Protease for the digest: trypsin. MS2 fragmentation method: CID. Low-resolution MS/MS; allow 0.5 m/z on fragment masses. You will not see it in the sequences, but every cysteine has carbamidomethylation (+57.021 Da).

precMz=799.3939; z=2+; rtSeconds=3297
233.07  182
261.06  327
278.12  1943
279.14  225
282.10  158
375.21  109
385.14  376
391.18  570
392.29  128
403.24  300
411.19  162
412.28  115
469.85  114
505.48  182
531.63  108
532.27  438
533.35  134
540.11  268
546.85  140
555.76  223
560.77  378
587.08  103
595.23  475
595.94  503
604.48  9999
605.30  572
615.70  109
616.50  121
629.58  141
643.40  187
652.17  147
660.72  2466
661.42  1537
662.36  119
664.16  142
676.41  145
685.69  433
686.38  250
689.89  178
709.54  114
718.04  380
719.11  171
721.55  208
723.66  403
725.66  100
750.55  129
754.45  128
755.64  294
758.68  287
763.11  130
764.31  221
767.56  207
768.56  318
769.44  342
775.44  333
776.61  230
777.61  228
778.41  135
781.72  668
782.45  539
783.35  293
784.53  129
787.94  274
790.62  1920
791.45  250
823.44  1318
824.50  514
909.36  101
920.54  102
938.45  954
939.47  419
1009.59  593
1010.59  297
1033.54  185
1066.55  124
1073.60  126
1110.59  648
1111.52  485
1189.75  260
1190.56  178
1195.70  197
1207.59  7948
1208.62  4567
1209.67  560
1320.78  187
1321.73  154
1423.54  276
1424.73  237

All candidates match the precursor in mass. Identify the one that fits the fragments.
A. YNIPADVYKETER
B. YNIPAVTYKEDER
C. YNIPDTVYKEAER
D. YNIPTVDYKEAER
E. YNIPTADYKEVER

Candidate E. How many b and y ions does each candidate match? 11 for A, 11 for B, 11 for C, 13 for D and 21 for E.

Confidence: confident, 99%
Fragment annotation: b2-NH3 = 261.06 | b2 = 278.12 | y3-H2O = 385.14 | b3 = 391.18 | b3 M+1 = 392.29 | y3 = 403.24 | y4 = 532.27 | y4 M+1 = 533.35 | y9++ = 555.76 | y10++ = 604.48 | y11++ = 660.72 | y12++ = 718.04 | b7 = 775.44 | prec-H2O++ = 790.62 | y6 = 823.44 | y6 M+1 = 824.50 | y7 or b8 = 938.45 | y8 = 1009.59 | y8 M+1 = 1010.59 | b9 = 1066.55 | y9 = 1110.59 | y9 M+1 = 1111.52 | y10 = 1207.59 | y10 M+1 = 1208.62 | b12 = 1423.54 | b12 M+1 = 1424.73